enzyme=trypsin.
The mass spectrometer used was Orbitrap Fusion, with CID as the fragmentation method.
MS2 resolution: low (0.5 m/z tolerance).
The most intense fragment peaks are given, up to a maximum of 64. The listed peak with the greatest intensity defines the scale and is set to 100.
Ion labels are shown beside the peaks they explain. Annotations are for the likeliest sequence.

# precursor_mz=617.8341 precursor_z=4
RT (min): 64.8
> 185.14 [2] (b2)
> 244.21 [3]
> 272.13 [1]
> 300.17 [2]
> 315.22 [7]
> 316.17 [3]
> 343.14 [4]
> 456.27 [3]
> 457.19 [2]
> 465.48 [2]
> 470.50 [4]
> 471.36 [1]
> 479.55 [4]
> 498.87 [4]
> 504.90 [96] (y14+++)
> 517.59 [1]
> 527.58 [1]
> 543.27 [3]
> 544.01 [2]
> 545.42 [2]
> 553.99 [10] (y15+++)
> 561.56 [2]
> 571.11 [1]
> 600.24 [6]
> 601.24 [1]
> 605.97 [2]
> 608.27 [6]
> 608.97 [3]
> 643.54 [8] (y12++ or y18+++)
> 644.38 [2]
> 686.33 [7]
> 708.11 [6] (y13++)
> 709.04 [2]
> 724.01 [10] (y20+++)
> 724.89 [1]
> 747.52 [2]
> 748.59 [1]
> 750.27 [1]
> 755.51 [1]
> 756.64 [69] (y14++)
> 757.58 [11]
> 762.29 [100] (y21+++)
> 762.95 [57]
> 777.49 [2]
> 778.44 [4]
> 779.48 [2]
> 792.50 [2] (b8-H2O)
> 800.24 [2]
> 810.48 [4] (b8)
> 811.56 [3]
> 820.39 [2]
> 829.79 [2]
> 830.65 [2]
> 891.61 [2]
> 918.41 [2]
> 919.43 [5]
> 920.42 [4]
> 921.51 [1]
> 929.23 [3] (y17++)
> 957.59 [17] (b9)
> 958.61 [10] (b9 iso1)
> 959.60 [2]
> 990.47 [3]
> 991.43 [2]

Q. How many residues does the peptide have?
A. 23 residues in total.

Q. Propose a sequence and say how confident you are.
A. AIDIKAPTFPESIADGTVATWHK
Confidence: very high

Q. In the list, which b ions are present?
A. b2, b8 and b9.